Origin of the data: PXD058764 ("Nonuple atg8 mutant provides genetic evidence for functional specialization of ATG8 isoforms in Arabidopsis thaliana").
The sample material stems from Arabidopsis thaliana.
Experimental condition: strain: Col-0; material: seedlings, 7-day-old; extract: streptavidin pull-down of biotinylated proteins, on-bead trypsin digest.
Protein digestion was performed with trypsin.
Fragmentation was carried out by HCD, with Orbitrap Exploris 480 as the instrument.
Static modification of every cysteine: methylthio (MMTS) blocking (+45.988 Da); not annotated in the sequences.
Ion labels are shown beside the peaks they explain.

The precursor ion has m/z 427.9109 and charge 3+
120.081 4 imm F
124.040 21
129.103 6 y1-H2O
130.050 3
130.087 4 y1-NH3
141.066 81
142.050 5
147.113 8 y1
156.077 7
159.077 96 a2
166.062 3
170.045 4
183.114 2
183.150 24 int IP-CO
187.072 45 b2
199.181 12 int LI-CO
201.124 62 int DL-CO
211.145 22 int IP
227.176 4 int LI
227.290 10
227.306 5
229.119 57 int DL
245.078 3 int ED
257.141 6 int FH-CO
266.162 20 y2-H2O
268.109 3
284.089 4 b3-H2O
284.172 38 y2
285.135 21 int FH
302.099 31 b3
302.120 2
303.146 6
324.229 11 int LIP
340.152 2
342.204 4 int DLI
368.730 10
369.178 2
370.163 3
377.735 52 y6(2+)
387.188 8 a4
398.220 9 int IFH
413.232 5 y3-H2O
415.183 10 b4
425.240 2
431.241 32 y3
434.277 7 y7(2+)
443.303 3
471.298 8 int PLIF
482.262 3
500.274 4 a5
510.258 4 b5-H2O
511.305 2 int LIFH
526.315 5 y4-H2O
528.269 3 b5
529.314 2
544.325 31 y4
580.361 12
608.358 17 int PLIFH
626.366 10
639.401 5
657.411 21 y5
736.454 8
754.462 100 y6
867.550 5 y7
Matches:
1. GEDLIPLIFHK [confident]
Modified residues: none
Chemical formula: C61H96N14O16
Mass error: -1.6 ppm
Bonds covered: 9 of 10
Stretches of unproven order: G1-E2